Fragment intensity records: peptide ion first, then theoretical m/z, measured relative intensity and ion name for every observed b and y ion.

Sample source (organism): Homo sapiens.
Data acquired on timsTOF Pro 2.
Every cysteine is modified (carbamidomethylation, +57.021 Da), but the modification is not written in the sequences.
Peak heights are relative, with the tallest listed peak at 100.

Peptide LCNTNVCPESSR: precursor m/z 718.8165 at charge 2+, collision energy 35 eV
262.151 18 (y2)
274.122 32 (b2)
349.183 4 (y3)
388.165 10 (b3)
478.226 10 (y4)
489.213 10 (b4)
575.278 100 (y5)
603.255 8 (b5)
702.324 23 (b6)
735.309 23 (y6)
834.377 8 (y7)
948.420 17 (y8)
1049.468 27 (y9)
1163.511 21 (y10)
1323.542 4 (y11)

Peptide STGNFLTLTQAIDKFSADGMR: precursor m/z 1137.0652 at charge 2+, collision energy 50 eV
363.181 39 (y3)
478.208 28 (y4)
507.220 34 (b5)
620.304 13 (b6)
636.277 58 (y6)
721.352 41 (b7)
783.345 32 (y7)
911.440 31 (y8)
1139.551 76 (y10)
1338.647 100 (y12)
1362.690 41 (b13)
1439.695 38 (y13)

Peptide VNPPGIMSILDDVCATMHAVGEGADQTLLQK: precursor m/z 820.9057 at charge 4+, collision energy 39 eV
501.340 65 (y4)
578.330 11 (b6)
602.387 35 (y5)
665.354 48 (y13^2+)
709.370 10 (b7)
730.446 24 (y6)
733.884 39 (y14^2+)
796.402 34 (b8)
845.473 10 (y7)
909.486 25 (b9)
965.461 100 (y18^2+)
973.531 51 (y9)
1072.509 68 (y20^2+)
1102.574 33 (y10)
1130.023 45 (y21^2+)
1159.595 25 (y11)
1186.565 32 (y22^2+)
1252.624 10 (b12)
1276.085 52 (b25^2+)
1286.623 56 (y24^2+)

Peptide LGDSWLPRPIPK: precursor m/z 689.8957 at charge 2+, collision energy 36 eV
244.166 15 (y2)
373.172 39 (b4)
559.251 41 (b5)
610.404 48 (y5)
672.335 68 (b6)
707.456 100 (y6)
820.540 33 (y7)
1006.620 15 (y8)
1093.652 20 (y9)
1135.626 62 (b10)
1208.679 35 (y10)

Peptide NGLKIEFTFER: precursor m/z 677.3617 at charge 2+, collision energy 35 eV
285.156 72 (b3)
526.335 78 (b5)
699.346 32 (y5)
828.389 100 (y6)
941.473 92 (y7)
1069.568 40 (y8)

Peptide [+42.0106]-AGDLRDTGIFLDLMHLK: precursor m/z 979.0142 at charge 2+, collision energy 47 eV
260.197 71 (y2)
397.256 79 (y3)
528.296 68 (y4)
1129.644 18 (y9)
1201.621 100 (b11)
1560.773 21 (b14)
1697.832 35 (b15)

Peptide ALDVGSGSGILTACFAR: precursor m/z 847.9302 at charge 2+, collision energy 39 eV
246.156 29 (y2)
300.155 100 (b3)
393.224 59 (y3)
399.224 7 (b4)
456.245 29 (b5)
543.277 67 (b6)
553.255 53 (y4)
600.299 18 (b7)
624.292 45 (y5)
687.331 37 (b8)
725.340 65 (y6)
744.352 32 (b9)
838.424 41 (y7)
857.436 32 (b10)
951.508 37 (y8)
970.520 39 (b11)
1008.530 35 (y9)
1095.562 34 (y10)
1152.583 30 (y11)
1239.615 56 (y12)
1296.636 84 (y13)
1395.705 7 (y14)
1510.732 8 (y15)
1520.741 32 (b16)

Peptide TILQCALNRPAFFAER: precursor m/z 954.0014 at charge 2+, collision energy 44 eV
328.223 64 (b3)
456.282 33 (b4)
522.267 28 (y4)
616.312 100 (b5)
837.425 72 (y7)
1070.578 33 (b9)
1385.736 31 (b12)
1532.804 28 (b13)
1579.780 86 (y13)

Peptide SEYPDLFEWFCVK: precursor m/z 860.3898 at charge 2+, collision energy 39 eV
217.082 100 (b2)
380.145 70 (b3)
406.212 40 (y3)
477.198 19 (b4)
553.280 73 (y4)
739.360 42 (y5)
852.377 42 (b7)
868.402 42 (y6)
981.420 63 (b8)
1015.471 90 (y7)
1128.555 40 (y8)
1340.634 61 (y10)
1474.598 69 (b11)
1503.698 49 (y11)

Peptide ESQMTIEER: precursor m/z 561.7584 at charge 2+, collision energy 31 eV
304.162 100 (y2)
345.140 65 (b3)
433.204 36 (y3)
546.288 45 (y4)
647.336 96 (y5)
778.376 22 (y6)
906.435 29 (y7)

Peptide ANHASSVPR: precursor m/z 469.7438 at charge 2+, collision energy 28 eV
272.172 8 (y2)
323.146 14 (b3)
371.240 7 (y3)
394.183 7 (b4)
458.272 20 (y4)
481.215 4 (b5)
545.304 100 (y5)
568.247 4 (b6)
616.341 66 (y6)
667.316 1 (b7)
753.400 17 (y7)
867.443 5 (y8)

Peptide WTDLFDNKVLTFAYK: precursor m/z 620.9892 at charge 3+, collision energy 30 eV
288.134 66 (b2)
310.176 57 (y2)
315.168 70 (y5^2+)
381.213 46 (y3)
485.292 38 (y8^2+)
528.282 54 (y4)
542.313 39 (y9^2+)
599.827 69 (y10^2+)
629.329 34 (y5)
673.361 69 (y11^2+)
729.903 32 (y12^2+)
742.413 92 (y6)
778.341 72 (b6)
787.417 31 (y13^2+)
837.940 28 (y14^2+)
841.482 31 (y7)
1083.620 41 (y9)
1198.647 15 (y10)
1345.715 100 (y11)